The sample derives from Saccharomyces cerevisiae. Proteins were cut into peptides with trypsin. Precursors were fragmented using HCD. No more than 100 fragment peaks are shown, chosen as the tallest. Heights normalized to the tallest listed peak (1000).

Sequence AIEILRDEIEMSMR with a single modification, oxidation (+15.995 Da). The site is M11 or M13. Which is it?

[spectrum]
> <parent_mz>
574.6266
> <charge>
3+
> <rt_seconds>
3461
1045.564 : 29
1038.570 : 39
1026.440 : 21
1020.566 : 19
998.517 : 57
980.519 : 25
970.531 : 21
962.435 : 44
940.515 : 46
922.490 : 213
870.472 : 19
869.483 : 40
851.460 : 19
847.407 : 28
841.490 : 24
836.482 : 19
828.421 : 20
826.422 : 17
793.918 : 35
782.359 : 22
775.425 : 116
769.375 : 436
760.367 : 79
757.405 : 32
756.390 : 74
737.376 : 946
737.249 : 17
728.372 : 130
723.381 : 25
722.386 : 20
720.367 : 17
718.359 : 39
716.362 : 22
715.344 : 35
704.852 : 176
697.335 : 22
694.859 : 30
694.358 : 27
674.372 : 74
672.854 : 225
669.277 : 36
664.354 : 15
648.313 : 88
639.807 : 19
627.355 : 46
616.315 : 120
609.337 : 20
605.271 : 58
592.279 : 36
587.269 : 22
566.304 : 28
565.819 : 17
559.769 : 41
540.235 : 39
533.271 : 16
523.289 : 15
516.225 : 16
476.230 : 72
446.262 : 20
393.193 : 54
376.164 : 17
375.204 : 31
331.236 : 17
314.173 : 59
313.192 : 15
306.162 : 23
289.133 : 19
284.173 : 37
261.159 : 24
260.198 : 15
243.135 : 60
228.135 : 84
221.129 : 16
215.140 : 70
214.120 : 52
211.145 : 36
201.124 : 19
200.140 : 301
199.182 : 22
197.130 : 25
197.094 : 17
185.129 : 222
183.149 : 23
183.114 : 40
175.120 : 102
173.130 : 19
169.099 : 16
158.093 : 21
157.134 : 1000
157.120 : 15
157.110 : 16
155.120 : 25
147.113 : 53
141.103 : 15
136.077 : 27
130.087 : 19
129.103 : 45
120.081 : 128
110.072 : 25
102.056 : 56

The evidence from y2 at 306.162 and y3 at 393.193 fits M11 and not M13. The modified residue is M11: AIEILRDEIEM[+15.9949]SMR.

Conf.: 0.99
Matched peaks:
imm. E	102.056
y1-H2O	157.110
a2	157.134
y1-NH3	158.093
y1	175.120
b2	185.129
y2-NH3	289.133
y2	306.162
b3	314.173
y3-NH3	376.164
y3	393.193
y4-CH4SO	476.230
y4	540.235
y5-CH4SO	605.271
y10-CH4SO^2	616.315
y10-NH3^2	639.807
y10^2	648.313
y5	669.277
y11-CH4SO^2	672.854
y11^2	704.852
y6-CH4SO	718.359
y12-CH4SO^2	737.376
y12-H2O^2	760.367
y12^2	769.375
y6	782.359
y7-CH4SO	847.407
b8	940.515
y8-CH4SO	962.435
y8	1026.440